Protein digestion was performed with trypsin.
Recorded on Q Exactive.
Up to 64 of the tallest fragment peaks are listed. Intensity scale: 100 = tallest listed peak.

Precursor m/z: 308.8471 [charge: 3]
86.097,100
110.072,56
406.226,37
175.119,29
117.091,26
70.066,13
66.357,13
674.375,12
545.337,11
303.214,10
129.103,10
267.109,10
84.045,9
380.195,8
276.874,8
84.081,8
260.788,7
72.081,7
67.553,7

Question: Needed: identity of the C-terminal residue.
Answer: R, that is, arginine.

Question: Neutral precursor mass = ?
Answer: 923.519 Da, where the mass equals 3 times (m/z − 1.00728).

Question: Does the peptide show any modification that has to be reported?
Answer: The answer is no.

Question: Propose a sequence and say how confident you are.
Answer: IHEIEKR
Reliability: secure, 99%

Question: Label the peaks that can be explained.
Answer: 84.045 imm. E-H2O, 84.081 imm. K-NH3, 86.097 imm. L/I, 110.072 imm. H, 175.119 y1, 267.109 HE internal, 303.214 y2, 380.195 b3, 406.226 y6++, 545.337 y4, 674.375 y5

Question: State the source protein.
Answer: Chromatin structure-remodeling complex protein RSC8 (RSC8, P43609), residues 94 to 100.